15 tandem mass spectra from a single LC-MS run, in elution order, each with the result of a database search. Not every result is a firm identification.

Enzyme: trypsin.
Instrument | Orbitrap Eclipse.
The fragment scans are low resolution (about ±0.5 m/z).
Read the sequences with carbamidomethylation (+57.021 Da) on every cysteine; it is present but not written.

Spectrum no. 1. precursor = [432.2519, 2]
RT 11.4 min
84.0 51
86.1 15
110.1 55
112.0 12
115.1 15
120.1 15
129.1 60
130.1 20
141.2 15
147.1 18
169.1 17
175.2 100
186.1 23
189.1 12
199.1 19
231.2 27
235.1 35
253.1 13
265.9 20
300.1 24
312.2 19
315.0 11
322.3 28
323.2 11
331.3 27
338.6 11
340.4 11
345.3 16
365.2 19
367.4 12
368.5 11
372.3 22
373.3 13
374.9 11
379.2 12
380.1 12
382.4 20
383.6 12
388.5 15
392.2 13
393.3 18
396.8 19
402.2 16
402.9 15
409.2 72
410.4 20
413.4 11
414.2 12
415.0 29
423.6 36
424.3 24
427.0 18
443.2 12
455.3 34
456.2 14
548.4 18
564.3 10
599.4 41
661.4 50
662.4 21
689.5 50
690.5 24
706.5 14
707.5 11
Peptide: ANLRPHR (probable)
Measured neutral mass: 862.489 Da
Peak identities: 86.1 is immonium L/I, 110.1 is immonium H, 169.1 is b2-NH3, 175.2 is y1, 186.1 is b2, 312.2 is y2, 409.2 is y3, 410.4 is y3 13C, 423.6 is p-H2O(2+), 455.3 is b4, 456.2 is b4 13C, 661.4 is y5-NH3 or a6, 689.5 is b6, 690.5 is b6 13C

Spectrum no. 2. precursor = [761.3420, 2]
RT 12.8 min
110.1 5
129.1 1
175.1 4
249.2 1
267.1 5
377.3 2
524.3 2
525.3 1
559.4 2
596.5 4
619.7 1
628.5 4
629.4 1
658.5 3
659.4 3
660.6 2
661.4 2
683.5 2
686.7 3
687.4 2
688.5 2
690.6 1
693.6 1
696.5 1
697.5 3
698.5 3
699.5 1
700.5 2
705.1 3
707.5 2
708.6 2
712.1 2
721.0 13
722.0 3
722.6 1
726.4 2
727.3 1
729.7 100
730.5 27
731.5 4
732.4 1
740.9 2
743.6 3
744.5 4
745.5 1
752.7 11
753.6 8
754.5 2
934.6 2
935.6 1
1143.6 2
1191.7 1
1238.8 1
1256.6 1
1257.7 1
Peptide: HEQEYM[Oxidation]EVRER (probable)
Measured neutral mass: 1520.669 Da
Peak identities: 175.1 is y1, 267.1 is b2, 628.5 is y9(2+), 659.4 is a5, 752.7 is p-H2O(2+)

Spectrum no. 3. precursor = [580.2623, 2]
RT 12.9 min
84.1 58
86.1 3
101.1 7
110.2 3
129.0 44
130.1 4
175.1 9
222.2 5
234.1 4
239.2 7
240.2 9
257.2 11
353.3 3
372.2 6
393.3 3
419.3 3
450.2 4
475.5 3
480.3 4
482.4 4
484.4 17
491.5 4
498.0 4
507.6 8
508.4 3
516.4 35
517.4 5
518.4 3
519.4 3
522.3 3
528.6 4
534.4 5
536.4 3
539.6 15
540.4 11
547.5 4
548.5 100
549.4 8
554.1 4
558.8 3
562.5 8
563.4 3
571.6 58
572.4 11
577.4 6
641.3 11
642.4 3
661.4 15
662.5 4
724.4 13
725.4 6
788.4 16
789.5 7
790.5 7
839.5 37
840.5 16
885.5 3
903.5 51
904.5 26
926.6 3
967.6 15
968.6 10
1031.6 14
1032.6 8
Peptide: QEEEKM[Oxidation]HGR (possible)
Measured neutral mass: 1158.510 Da
Peak identities: 101.1 is a1, 110.2 is immonium H, 175.1 is y1, 240.2 is b2-H2O, 516.4 is y4, 517.4 is y4 13C, 571.6 is p-H2O(2+), 885.5 is y7-NH3, 967.6 is b8-H2O, 1031.6 is y8, 1032.6 is y8 13C

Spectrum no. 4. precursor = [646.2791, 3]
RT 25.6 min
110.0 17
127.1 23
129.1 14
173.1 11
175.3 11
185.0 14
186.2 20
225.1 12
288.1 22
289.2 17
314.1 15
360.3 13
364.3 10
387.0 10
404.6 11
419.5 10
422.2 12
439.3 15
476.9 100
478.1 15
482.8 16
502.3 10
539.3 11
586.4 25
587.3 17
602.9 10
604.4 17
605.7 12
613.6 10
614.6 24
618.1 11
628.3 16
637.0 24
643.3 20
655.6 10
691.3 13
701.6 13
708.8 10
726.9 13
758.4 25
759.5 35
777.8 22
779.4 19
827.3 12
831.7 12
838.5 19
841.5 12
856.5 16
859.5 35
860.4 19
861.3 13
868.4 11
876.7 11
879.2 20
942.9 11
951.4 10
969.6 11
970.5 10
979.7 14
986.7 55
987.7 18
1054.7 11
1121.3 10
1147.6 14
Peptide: MGDDRPFVCNAPGCGQR (possible)
Measured neutral mass: 1935.815 Da
Peak identities: 175.3 is y1, 288.1 is b5(2+), 360.3 is y3, 602.9 is y16(3+), 759.5 is y13(2+), 859.5 is y8, 860.4 is y8 13C

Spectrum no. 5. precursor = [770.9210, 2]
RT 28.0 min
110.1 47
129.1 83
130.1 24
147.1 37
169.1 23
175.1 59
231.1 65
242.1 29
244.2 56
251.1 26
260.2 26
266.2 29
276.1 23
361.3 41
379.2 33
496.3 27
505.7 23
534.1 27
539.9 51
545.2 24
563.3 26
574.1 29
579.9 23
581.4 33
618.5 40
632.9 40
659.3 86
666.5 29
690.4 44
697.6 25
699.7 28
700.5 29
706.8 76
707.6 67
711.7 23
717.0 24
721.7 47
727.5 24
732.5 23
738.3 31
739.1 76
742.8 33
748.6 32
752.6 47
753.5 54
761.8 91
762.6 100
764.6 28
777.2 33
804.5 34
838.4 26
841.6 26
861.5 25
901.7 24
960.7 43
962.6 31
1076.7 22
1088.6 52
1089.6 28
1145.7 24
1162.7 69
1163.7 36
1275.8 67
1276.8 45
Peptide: KHISDGVADSGLTLK (confident)
Measured neutral mass: 1539.827 Da
Peak identities: 110.1 is immonium H, 129.1 is y1-H2O, 147.1 is y1, 260.2 is y2, 266.2 is b2, 361.3 is y3, 379.2 is b3, 563.3 is b5-H2O, 581.4 is b5, 618.5 is y6, 761.8 is p-H2O(2+), 804.5 is y8, 960.7 is y10, 1145.7 is y12-NH3, 1162.7 is y12, 1163.7 is y12 13C, 1275.8 is y13, 1276.8 is y13 13C

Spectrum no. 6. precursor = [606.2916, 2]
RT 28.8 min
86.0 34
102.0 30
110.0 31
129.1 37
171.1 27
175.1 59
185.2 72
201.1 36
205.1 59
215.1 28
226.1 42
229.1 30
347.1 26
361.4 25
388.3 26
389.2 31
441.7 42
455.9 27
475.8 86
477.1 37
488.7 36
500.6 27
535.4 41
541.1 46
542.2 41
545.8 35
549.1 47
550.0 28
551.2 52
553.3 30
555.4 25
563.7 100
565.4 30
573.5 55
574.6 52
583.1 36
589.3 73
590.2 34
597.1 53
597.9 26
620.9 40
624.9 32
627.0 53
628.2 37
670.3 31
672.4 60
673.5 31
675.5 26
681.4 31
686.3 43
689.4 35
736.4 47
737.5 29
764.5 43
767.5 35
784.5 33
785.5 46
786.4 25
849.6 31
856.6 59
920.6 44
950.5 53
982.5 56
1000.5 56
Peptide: M[Oxidation]GSALM[Oxidation]IETAR (confident)
Measured neutral mass: 1210.569 Da
Peak identities: 86.0 is immonium L/I, 175.1 is y1, 205.1 is b2, 229.1 is y2-NH3, 347.1 is y3, 589.3 is y5, 590.2 is y5 13C, 597.1 is p-H2O(2+), 736.4 is y6, 737.5 is y6 13C, 849.6 is y7, 920.6 is y8

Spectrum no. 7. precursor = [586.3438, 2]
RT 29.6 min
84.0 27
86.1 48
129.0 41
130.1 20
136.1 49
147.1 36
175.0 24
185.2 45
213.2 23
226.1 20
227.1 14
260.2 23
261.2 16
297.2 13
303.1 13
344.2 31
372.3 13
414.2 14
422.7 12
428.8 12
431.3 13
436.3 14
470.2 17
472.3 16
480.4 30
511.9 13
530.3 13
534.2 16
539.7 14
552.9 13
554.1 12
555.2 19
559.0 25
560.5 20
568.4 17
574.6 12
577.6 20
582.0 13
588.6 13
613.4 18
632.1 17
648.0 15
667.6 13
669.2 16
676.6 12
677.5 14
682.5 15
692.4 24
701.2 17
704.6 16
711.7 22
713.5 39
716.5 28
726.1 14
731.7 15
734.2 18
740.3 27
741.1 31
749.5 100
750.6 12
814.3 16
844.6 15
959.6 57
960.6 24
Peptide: IVARGDGASVVK (likely)
Measured neutral mass: 1170.673 Da
Peak identities: 129.0 is y1-H2O, 147.1 is y1, 185.2 is a2, 213.2 is b2, 480.4 is y10(2+) or b5-NH3, 560.5 is y6, 577.6 is p-H2O(2+), 740.3 is b8, 959.6 is y10, 960.6 is y10 13C

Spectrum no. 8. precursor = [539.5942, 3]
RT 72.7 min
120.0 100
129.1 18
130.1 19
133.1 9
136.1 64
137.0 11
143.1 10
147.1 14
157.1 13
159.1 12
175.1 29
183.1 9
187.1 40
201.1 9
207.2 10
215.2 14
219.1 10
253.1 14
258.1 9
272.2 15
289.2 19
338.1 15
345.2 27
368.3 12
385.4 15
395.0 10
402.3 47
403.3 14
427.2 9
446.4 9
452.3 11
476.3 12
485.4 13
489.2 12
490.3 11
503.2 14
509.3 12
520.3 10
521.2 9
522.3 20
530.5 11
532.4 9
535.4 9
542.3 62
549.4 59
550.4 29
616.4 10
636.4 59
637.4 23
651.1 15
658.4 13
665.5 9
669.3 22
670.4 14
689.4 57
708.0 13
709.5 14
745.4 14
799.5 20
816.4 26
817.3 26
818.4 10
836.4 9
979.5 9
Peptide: [Gln->pyro-Glu]-QSM[Oxidation]MPDELLTSLPR (likely); alternatively [Gln->pyro-Glu]-QSMM[Oxidation]PDELLTSLPR (unlikely)
Measured neutral mass: 1615.761 Da
Peak identities, taking the likeliest candidate: 157.1 is y1-H2O, 175.1 is y1, 272.2 is y2, 368.3 is y3-NH3, 385.4 is y3, 522.3 is y9(2+), 636.4 is y11(2+), 689.4 is b6, 799.5 is y7

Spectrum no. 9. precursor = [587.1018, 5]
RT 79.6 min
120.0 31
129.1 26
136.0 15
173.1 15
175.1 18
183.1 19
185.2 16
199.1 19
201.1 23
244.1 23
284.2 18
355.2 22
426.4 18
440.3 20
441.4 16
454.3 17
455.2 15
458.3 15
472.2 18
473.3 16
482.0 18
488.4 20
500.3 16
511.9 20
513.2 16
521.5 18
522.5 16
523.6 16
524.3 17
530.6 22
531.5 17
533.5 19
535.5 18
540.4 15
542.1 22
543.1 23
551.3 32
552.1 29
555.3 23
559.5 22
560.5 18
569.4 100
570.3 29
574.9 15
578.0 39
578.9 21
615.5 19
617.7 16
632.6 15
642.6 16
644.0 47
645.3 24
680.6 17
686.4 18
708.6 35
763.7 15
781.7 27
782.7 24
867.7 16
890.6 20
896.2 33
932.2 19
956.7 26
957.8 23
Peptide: EGSVVVDLAAEAGGNFETTKPGELYIHK (probable)
Measured neutral mass: 2930.473 Da
Peak identities: 120.0 is immonium F, 129.1 is y1-H2O, 136.0 is immonium Y, 284.2 is y2, 355.2 is b4-H2O, 454.3 is b5-H2O, 472.2 is b5, 644.0 is y11(2+), 686.4 is b7, 708.6 is y12(2+), 867.7 is y15(2+), 896.2 is y16(2+), 956.7 is y8

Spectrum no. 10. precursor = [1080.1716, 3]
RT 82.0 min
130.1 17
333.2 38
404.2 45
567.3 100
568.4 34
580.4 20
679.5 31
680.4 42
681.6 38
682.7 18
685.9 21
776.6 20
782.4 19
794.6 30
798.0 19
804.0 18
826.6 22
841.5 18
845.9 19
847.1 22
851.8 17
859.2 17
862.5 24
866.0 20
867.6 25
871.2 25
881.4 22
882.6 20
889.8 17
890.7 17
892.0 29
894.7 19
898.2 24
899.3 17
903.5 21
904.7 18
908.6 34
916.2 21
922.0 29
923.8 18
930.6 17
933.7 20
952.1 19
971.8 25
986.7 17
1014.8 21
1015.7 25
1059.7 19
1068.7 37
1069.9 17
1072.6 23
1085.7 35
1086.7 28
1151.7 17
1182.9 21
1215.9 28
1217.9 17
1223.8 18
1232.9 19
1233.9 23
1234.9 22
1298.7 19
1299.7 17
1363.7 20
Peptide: QMAM[Oxidation]M[Oxidation]EPMIGFAHGQINFFKKGAEMFSK (unlikely); alternatively QM[Oxidation]AMM[Oxidation]EPMIGFAHGQINFFKKGAEMFSK (unlikely); alternatively QM[Oxidation]AM[Oxidation]MEPMIGFAHGQINFFKKGAEMFSK (unlikely); alternatively QMAM[Oxidation]MEPM[Oxidation]IGFAHGQINFFKKGAEMFSK (unlikely)
Measured neutral mass: 3237.493 Da
Peak identities, taking the likeliest candidate: 130.1 is y1-NH3, 847.1 is b15(2+), 903.5 is b16(2+), 1072.6 is y19(2+)

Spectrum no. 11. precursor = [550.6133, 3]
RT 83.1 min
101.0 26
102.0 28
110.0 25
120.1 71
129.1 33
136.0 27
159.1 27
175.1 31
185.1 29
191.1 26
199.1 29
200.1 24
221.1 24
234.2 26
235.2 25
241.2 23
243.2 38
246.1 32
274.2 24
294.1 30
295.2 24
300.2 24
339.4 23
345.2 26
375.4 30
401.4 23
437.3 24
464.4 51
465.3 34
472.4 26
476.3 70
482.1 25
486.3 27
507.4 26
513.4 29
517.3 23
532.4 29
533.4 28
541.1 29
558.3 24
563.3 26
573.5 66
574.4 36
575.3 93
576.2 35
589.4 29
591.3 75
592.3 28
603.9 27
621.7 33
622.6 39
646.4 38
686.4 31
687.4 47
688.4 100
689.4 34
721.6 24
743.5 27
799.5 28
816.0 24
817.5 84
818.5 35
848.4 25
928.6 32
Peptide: CITDTLQELVNQSK via the M+1 peak (probable); alternatively RNSFESQDVPTNKK (unlikely)
Measured neutral mass: 1648.818 Da (M+1 peak)
Peak identities, taking the likeliest candidate: 234.2 is y2, 274.2 is b2, 345.2 is y3-NH3, 472.4 is b8-H2O(2+), 476.3 is y4, 563.3 is a5, 575.3 is y5, 576.2 is y5 13C, 591.3 is b5, 592.3 is b5 13C, 688.4 is y6, 689.4 is y6 13C, 799.5 is y7-H2O, 817.5 is y7, 818.5 is y7 13C

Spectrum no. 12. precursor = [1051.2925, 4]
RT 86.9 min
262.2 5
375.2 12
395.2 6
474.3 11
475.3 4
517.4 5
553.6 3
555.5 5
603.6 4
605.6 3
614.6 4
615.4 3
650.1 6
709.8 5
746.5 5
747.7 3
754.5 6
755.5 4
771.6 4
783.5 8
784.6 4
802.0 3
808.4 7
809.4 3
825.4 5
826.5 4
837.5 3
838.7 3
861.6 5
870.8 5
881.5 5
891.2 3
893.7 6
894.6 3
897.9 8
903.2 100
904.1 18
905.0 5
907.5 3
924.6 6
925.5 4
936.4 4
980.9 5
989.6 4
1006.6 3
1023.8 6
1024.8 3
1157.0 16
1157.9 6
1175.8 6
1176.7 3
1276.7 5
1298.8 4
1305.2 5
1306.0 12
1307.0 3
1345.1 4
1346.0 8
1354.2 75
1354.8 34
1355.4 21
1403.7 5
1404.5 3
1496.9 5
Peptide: M[Oxidation]NIVPIVNTNDAVVPPAEPNSDLQGVNVISVKDNDSLAAR (probable)
Measured neutral mass: 4201.141 Da
Peak identities: 262.2 is b2, 375.2 is b3, 474.3 is b4, 475.3 is b4 13C, 517.4 is y5, 746.5 is y7, 783.5 is b7, 784.6 is b7 13C, 861.6 is y8, 893.7 is y17(2+), 903.2 is y26(3+), 989.6 is y9, 1157.0 is y22(2+), 1175.8 is y11, 1176.7 is y11 13C, 1298.8 is b12, 1305.2 is y25(2+), 1354.2 is y26(2+), 1496.9 is b14

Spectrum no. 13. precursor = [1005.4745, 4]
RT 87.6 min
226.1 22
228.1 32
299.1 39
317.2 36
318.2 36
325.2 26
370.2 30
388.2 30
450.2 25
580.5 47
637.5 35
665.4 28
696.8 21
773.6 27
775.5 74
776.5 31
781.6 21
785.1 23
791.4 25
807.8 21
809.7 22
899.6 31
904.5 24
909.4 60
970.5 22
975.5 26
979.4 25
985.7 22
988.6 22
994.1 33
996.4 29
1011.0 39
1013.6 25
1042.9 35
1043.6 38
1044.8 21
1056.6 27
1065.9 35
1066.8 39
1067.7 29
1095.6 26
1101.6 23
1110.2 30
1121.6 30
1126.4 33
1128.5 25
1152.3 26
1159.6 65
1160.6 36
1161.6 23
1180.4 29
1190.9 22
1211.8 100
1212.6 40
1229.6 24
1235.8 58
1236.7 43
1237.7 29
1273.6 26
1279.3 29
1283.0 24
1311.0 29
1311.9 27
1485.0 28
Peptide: ASSAAPGYFAEYALGNDLHQDGGLLLNNPSALAM[Oxidation]HECK (probable)
Measured neutral mass: 4017.869 Da
Peak identities: 228.1 is b3-H2O, 299.1 is b4-H2O, 317.2 is b4, 370.2 is b5-H2O, 388.2 is b5, 580.5 is y10(2+), 637.5 is y11(2+), 791.4 is y6, 904.5 is y7, 975.5 is y8, 1042.9 is y19(2+), 1056.6 is y29(3+), 1159.6 is y10, 1160.6 is y10 13C, 1273.6 is y11, 1311.0 is y24(2+) or y37-H2O(3+)

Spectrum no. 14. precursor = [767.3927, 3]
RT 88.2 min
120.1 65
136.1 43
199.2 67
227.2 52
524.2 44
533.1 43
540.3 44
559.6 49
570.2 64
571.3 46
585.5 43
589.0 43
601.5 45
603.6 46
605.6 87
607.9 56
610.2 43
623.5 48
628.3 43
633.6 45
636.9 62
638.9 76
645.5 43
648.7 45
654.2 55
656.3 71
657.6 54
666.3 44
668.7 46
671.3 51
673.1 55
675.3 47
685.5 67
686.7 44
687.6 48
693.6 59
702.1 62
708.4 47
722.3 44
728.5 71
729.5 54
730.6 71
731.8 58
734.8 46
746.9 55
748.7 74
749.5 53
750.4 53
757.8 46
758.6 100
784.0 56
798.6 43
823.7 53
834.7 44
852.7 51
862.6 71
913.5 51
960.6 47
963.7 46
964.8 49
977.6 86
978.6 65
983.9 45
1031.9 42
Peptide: EDKWVWTRM[Oxidation]NPSGVKPTPR (possible)
Measured neutral mass: 2299.156 Da
Peak identities: 730.6 is b11(2+), 964.8 is y16(2+) or b16(2+)

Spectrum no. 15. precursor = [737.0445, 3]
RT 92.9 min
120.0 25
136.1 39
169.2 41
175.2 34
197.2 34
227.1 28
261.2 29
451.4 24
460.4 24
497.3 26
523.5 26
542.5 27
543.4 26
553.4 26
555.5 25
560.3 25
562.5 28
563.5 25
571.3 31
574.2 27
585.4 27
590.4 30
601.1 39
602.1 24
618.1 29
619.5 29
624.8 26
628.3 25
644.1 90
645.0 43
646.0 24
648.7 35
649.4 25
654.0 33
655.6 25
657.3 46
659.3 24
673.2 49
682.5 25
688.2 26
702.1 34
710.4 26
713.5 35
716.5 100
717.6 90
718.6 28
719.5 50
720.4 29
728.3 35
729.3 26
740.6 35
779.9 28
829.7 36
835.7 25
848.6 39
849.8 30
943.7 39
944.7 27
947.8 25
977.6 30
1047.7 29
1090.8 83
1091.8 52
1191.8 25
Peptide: NM[Oxidation]INTEEGITLENSFVLLR (probable)
Measured neutral mass: 2208.112 Da
Peak identities: 175.2 is y1, 560.3 is b10(2+), 590.4 is b5, 719.5 is b6, 720.4 is b6 13C, 848.6 is y7, 977.6 is y8, 1090.8 is y9, 1091.8 is y9 13C, 1191.8 is y10